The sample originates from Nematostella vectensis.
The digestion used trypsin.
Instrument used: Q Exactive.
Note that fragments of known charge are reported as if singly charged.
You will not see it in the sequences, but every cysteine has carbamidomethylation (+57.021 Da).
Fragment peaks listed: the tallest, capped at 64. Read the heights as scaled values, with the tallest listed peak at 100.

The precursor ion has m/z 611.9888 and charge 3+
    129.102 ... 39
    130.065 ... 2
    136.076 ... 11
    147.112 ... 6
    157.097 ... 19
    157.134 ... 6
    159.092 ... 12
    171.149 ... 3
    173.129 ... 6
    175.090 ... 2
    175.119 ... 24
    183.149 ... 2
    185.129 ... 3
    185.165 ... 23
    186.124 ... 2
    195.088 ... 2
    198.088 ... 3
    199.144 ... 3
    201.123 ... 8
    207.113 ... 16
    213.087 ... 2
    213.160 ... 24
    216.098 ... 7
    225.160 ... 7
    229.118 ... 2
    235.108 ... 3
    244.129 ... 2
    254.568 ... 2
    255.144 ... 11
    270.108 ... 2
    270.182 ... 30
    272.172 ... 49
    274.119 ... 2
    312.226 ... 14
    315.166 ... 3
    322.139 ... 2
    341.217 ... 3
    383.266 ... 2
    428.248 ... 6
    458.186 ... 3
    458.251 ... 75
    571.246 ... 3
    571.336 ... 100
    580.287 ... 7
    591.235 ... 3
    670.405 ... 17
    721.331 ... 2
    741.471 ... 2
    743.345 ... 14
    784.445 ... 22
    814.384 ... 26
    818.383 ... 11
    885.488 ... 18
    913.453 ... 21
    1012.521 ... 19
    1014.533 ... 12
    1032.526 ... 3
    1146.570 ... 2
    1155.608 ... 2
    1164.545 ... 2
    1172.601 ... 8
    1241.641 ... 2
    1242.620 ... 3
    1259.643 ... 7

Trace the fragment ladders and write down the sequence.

The uncharged mass of the precursor at m/z 611.9888 (3+) is 1832.945 Da.

y ladder, starting at 19.018 for water plus a proton, read from the C-terminus:
y1 175.119: +156.101 = R
y2 272.172: +97.053 = P
y3 458.251: +186.079 = W
y4 571.336: +113.085 = L/I
y5 670.405: +99.069 = V
y6 784.445: +114.040 = N
y7 885.488: +101.043 = T
y8 1014.533: +129.045 = E
y10 1172.601: +158.068 = a mass that would fit A + S, or G + T
y11 1259.643: +87.042 = S
Beyond the last y ion, up to the whole peptide (MH+): 574.31 = a gap, left open

Reading from the N-terminal end, the b series starts at a proton (1.007):
b 157.097: +156.090 = a mass that would fit R, or G + V
b 270.182: +113.085 = L/I
b 341.217: +71.035 = A
b 428.248: +87.031 = S
b 1164.545: +736.297 = a gap, left open

Joining the ladders at b 428.248 and y 1259.643: 147.07 = F

Reading, N- to C-terminus: <gap 156.090>LASFS<gap 158.068>ETNVLWPR (unresolved stretches are given as masses). L stands for leucine or isoleucine, which have the same mass.

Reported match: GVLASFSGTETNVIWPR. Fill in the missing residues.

156.090: GV, 156.090 by calculation
158.068: GT, 158.069 by calculation
Its calculated mass is 1832.942 Da, and the precursor gives 1832.945.

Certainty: 99%
Ions assigned: a2 = 129.102, b2 = 157.097, internal LA-CO = 157.134, immonium W = 159.092, y1 = 175.119, internal LA = 185.129, internal VL-CO = 185.165, internal TN-H2O = 198.088, internal SF-CO = 207.113, internal VL = 213.160, internal TN = 216.098, internal SF = 235.108, y2-NH3 = 255.144, b3 = 270.182, y2 = 272.172, internal TNV = 315.166, internal SFS = 322.139, b4 = 341.217, b5 = 428.248, y3 = 458.251, y4 = 571.336, y5 = 670.405, y6 = 784.445, y7 = 885.488, y8 = 1014.533, b12 = 1164.545, y10 = 1172.601, y11-H2O = 1241.641, y11-NH3 = 1242.620, y11 = 1259.643